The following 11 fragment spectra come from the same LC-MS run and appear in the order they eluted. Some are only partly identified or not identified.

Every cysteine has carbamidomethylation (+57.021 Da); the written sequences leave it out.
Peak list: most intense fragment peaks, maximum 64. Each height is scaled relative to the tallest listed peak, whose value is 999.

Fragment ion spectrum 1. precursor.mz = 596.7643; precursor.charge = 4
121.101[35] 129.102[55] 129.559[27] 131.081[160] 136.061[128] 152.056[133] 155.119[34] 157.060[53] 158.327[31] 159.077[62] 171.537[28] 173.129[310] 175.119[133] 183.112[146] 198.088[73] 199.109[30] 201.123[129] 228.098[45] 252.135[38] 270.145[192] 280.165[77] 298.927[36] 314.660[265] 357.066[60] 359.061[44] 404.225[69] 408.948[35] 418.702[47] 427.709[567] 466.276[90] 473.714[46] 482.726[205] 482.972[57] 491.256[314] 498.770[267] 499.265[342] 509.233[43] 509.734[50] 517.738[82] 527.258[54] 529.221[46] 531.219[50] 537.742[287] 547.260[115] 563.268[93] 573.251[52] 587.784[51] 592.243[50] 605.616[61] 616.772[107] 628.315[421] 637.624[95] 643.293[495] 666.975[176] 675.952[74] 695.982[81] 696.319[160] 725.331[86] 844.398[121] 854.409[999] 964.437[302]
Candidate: LSSAGGGS[Phospho]PHREDAQPEHSASAR
Confidence in the match: 85%
Close rivals: something else [15%]
Peak identities: int SA-CO (131.081); int SA (159.077); a(2) (173.129); y(1) (175.119); b(2)-H2O (183.112); b(2) (201.123); b(3)-H2O (270.145); y(6)++ (314.660); y(4) (404.225); y(8)-H2O++ (418.702); y(8)++ (427.709); y(5) (491.256); y(10)++ (527.258); y(15)+++ (563.268); y(6) (628.315); y(19)+++ (675.952); y(15)++ (844.398); y(8) (854.409); y(19)-H3PO4++ (964.437)

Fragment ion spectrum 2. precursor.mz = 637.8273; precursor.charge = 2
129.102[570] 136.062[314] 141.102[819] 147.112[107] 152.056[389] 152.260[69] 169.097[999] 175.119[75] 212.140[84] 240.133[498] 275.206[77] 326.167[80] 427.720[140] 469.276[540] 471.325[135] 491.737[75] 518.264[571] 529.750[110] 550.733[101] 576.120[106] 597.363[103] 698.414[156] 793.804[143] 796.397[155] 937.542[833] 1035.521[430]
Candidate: APAPAATGS[Phospho]PVKK
Confidence in the match: 90%
Close rivals: APAPAAT[Phospho]GSPVKK [10%]
Peak identities under the best match: y(1)-H2O (129.102); a(2) (141.102); y(1) (147.112); b(2) (169.097); a(3) (212.140); b(3) (240.133); y(2) (275.206); y(10)-H3PO4++ (469.276); y(4) (471.325); y(10)++ (518.264); y(7)-H3PO4 (698.414); y(7) (796.397); y(10)-H3PO4 (937.542); y(10) (1035.521)

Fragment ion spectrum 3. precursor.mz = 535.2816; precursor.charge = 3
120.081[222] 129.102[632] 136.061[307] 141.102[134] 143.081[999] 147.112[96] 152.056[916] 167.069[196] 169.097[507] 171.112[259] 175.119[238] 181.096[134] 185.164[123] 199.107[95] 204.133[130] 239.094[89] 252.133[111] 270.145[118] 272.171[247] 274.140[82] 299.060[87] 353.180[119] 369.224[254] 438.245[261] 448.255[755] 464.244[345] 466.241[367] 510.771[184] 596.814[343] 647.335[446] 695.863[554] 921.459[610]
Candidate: AAAPTATVSEKEPFGK
Confidence in the match: 99%
Close rivals: none in contention
Peak identities: immonium F (120.081); y(1)-H2O (129.102); int AP-CO (141.102); b(2) (143.081); y(1) (147.112); int AP (169.097); int PT-CO (171.112); int PT-H2O (181.096); int PT (199.107); y(2) (204.133); int APT-H2O (252.133); int APT (270.145); int TAT (274.140); y(4) (448.255); y(13)+++ (464.244); y(9)++ (510.771); y(11)++ (596.814); y(12)++ (647.335); y(13)++ (695.863); y(8) (921.459)

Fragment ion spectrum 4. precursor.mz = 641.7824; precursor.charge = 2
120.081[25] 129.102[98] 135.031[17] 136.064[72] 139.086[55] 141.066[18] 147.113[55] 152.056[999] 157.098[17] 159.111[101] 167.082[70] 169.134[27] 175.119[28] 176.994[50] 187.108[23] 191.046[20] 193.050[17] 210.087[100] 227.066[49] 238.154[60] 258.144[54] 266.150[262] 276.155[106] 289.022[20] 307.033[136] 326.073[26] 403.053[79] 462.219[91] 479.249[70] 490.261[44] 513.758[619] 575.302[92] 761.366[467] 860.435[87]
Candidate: GTS[Phospho]PVGEIGEEK
Confidence in the match: 95%
Close rivals: none in contention
Peak identities: y(1)-H2O (129.102); b(2)-H2O (141.066); y(1) (147.113); int VG (157.098); y(2)-H2O (258.144); y(2) (276.155); b(3) (326.073); y(4) (462.219); y(9)++ (479.249); y(10)-H3PO4++ (513.758); y(5) (575.302); y(7) (761.366); y(8) (860.435)

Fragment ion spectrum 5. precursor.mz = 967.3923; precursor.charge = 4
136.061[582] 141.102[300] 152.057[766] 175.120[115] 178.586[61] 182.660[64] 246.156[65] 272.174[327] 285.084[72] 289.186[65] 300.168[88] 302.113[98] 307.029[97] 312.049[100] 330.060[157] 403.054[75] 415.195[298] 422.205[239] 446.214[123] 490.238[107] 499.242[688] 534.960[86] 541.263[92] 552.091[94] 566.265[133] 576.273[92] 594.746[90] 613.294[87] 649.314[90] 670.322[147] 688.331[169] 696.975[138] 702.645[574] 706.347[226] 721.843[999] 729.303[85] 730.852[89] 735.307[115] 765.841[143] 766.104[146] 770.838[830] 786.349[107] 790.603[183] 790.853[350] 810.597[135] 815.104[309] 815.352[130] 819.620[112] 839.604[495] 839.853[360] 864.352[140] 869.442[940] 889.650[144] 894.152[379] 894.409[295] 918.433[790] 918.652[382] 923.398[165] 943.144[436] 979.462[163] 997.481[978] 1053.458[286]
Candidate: IWDPTPSHT[Phospho]PAGAAT[Phospho]PGRGDT[Phospho]PGHAT[Phospho]PGHGGATSSAR
Confidence in the match: 30%
Close rivals: IWDPTPS[Phospho]HT[Phospho]PAGAATPGRGDT[Phospho]PGHAT[Phospho]PGHGGATSSAR [15%]; IWDPTPS[Phospho]HTPAGAAT[Phospho]PGRGDT[Phospho]PGHAT[Phospho]PGHGGATSSAR [15%]; IWDPT[Phospho]PSHT[Phospho]PAGAATPGRGDT[Phospho]PGHAT[Phospho]PGHGGATSSAR [10%]; something else [30%]
Peak identities under the best match: y(1) (175.120); y(2) (246.156); a(2) (272.174); b(2) (300.168); b(3) (415.195); y(9)++ (422.205); y(11)-H2O++ (490.238); y(11)++ (499.242); y(13)-H3PO4++ (576.273); b(5) (613.294); y(7) (649.314); y(8)-H2O (688.331); y(8) (706.347); y(16)-H3PO4++ (721.843); y(22)+++ (735.307); y(16)++ (770.838); y(11)-H2O (979.462); y(11) (997.481); y(22)-H3PO4++ (1053.458)

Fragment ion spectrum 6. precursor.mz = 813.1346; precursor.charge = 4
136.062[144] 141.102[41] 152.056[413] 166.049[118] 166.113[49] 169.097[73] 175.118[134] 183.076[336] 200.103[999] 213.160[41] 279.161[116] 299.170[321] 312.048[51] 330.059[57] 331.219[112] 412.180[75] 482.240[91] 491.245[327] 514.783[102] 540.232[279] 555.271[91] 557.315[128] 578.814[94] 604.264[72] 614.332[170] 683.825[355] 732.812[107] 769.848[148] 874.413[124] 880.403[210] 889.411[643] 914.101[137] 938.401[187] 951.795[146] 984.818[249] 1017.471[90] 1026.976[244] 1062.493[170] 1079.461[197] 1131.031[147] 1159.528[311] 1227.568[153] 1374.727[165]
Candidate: unassigned

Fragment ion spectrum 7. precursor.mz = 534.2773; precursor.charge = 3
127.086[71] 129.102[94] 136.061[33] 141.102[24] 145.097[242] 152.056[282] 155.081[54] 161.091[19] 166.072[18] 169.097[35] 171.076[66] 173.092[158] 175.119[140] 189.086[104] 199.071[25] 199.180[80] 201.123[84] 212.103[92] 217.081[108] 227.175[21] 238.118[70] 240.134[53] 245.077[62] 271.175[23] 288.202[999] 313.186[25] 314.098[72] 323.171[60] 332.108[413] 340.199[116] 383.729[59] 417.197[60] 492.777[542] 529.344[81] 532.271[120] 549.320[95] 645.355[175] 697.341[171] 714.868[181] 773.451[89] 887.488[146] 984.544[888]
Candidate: ATSEDIPNKIEDLR
Confidence in the match: 99%
Close rivals: none in contention
Peak identities: a(2) (145.097); b(2)-H2O (155.081); int TS-CO (161.091); int TS-H2O (171.076); b(2) (173.092); y(1) (175.119); int TS (189.086); int SE-H2O (199.071); int PN (212.103); int SE (217.081); int ED (245.077); y(2)-NH3 (271.175); y(2) (288.202); int SED-H2O (314.098); int SED (332.108); int PNK (340.199); y(8)++ (492.777); y(4) (532.271); y(9)++ (549.320); y(5) (645.355); y(12)++ (714.868); y(6) (773.451); y(7) (887.488); y(8) (984.544)

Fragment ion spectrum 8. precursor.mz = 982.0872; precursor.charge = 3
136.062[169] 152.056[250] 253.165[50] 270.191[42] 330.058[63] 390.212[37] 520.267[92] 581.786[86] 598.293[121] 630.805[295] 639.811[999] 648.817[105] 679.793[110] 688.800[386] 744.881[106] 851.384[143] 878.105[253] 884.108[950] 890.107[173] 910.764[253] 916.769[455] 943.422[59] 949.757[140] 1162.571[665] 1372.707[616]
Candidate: LREQGTES[Phospho]RS[Phospho]ST[Phospho]PLPTISSSAENTR
Confidence in the match: 30%
Close rivals: LREQGTES[Phospho]RSS[Phospho]T[Phospho]PLPTISSSAENTR [15%]; LREQGT[Phospho]ESRS[Phospho]ST[Phospho]PLPTISSSAENTR [15%]; LREQGTES[Phospho]RS[Phospho]S[Phospho]TPLPTISSSAENTR [10%]; something else [30%]
Peak identities under the best match: b(2)-NH3 (253.165); b(2) (270.191); y(3) (390.212); b(9)-H3PO4++ (520.267); y(11)++ (581.786); y(8) (851.384); y(11) (1162.571); y(13) (1372.707)

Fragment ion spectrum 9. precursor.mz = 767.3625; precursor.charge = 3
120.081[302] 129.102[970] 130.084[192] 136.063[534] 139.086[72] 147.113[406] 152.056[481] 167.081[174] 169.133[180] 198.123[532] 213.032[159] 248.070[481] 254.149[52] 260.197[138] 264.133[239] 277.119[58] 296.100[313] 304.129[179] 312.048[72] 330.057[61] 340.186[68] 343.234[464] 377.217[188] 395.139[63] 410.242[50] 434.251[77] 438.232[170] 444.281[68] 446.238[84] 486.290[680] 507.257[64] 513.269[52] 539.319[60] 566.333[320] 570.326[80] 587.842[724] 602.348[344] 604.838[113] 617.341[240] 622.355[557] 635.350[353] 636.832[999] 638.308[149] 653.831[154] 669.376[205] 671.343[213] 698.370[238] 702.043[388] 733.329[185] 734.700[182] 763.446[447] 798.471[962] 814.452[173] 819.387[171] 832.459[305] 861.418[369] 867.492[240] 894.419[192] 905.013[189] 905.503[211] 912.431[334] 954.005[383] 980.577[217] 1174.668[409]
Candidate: KS[Phospho]PSGPVKS[Phospho]PPLS[Phospho]PVGTTPVK
Confidence in the match: 99%
Close rivals: none in contention
Peak identities: y(1)-H2O (129.102); y(1)-NH3 (130.084); y(1) (147.113); b(2)-H3PO4 (198.123); int GPV (254.149); b(2) (296.100); y(3) (343.234); y(9)-H3PO4++ (434.251); int PSGPV (438.232); y(4) (444.281); y(11)-H3PO4++ (539.319); y(12)-H3PO4++ (587.842); y(6) (602.348); b(7)-H3PO4 (635.350); y(12)++ (636.832); y(13)-H3PO4++ (671.343); b(7) (733.329); parent-H3PO4+++ (734.700); b(8)-H3PO4 (763.446); y(8) (798.471); b(8) (861.418); y(9)-H3PO4 (867.492); y(19)-H3PO4++ (954.005); y(10)-H3PO4 (980.577)

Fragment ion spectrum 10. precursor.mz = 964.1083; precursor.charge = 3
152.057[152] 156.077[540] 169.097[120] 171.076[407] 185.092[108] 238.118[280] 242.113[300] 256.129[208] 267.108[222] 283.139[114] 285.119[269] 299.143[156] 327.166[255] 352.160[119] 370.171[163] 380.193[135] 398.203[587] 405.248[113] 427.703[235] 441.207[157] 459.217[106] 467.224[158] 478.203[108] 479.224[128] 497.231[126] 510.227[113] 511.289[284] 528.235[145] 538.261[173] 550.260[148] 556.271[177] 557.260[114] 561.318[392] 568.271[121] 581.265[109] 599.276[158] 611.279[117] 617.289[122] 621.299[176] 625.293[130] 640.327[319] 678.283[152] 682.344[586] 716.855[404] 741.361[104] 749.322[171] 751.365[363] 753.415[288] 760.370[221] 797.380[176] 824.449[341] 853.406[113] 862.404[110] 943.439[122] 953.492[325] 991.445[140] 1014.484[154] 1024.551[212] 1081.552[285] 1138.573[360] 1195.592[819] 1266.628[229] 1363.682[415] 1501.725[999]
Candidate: S[Phospho]TAPSAAASASASAAASSPAGGGAEALELLEH
Confidence in the match: 40%
Close rivals: STAPSAAASASASAAASS[Phospho]PAGGGAEALELLEH [15%]; STAPS[Phospho]AAASASASAAASSPAGGGAEALELLEH [10%]; STAPSAAAS[Phospho]ASASAAASSPAGGGAEALELLEH [10%]; something else [25%]
Peak identities under the best match: y(1) (156.077); int AP (169.097); b(2)-H3PO4 (171.076); int PS (185.092); int APS-H2O (238.118); b(3)-H3PO4 (242.113); int APS (256.129); y(2)-H2O (267.108); int PAGG (283.139); y(2) (285.119); int APSA (327.166); y(3)-H2O (380.193); y(3) (398.203); b(6)-H3PO4 (497.231); y(4) (511.289); b(7)-H3PO4 (568.271); y(5) (640.327); y(14)++ (682.344); y(15)-H2O++ (716.855); y(6) (753.415); y(16)-H2O++ (760.370); b(10)-H3PO4 (797.380); y(7) (824.449); y(8) (953.492); y(10) (1081.552); y(11) (1138.573); y(12) (1195.592); y(13) (1266.628); y(14) (1363.682)

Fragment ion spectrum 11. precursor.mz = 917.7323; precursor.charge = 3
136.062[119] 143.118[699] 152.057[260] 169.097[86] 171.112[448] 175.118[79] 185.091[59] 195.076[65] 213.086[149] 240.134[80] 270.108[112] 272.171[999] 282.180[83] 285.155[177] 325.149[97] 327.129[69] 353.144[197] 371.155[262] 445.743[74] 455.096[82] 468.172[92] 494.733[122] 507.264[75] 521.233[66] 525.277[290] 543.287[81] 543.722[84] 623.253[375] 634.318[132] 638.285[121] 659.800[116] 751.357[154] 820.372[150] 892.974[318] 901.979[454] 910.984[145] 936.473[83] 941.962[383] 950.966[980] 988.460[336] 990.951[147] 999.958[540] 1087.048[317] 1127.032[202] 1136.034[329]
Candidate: GLNPDGTPALSTLGGFS[Phospho]PAS[Phospho]KPSS[Phospho]PR
Confidence in the match: 70%
Close rivals: GLNPDGTPALSTLGGFS[Phospho]PAS[Phospho]KPS[Phospho]SPR [5%]; GLNPDGTPALST[Phospho]LGGFSPAS[Phospho]KPSS[Phospho]PR [5%]; something else [20%]
Peak identities under the best match: a(2) (143.118); int PA (169.097); b(2) (171.112); y(1) (175.118); int PS (185.091); int PD (213.086); int PDG (270.108); y(2) (272.171); int PAL (282.180); b(3) (285.155); int NPD (327.129); int PDGT (371.155); y(9)-H3PO4++ (494.733); y(5)-H3PO4 (525.277); y(9)++ (543.722); y(5) (623.253); y(7)-H3PO4 (820.372); b(10) (936.473); y(9)-H3PO4 (988.460); y(19)-H3PO4++ (999.958)

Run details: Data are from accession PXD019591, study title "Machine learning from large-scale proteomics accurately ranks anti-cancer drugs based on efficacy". Sampled organism(s): Homo sapiens. Sample details: material: cancer cell line. The digestion used trypsin. The experiment used Q Exactive Plus as its mass spectrometer.